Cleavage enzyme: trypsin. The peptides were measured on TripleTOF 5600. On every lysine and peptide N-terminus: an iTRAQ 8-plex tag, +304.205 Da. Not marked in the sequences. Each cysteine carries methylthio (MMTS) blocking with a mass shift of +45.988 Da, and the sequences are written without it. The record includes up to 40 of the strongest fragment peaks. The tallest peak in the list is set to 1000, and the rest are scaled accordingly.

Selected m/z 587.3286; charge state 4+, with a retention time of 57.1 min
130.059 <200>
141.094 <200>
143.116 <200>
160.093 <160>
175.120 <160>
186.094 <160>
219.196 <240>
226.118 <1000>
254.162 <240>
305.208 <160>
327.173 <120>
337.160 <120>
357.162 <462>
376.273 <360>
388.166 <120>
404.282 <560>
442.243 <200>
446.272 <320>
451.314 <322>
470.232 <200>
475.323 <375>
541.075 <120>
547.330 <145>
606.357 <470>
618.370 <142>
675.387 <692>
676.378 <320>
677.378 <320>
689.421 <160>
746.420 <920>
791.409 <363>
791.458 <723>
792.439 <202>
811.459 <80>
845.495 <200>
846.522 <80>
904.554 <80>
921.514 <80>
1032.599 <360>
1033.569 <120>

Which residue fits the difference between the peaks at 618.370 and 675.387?
Observed 57.017, residue mass 57.021, matched to glycine (G).

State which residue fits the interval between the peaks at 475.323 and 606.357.
The separation is 131.034, consistent with methionine (M) at residue mass 131.040.

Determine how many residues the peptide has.
Its length is 20 residues.

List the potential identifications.
1. VAMANIQPQMLVAGATSIAR [high]

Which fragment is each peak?
175.120 is y1, 357.162 is int PQM, 388.166 is int AMAN, 404.282 is b1, 446.272 is y4, 475.323 is b2, 547.330 is y5, 606.357 is b3, 618.370 is y6, 675.387 is y7, 746.420 is y8, 791.458 is b5, 845.495 is y9, 1032.599 is b7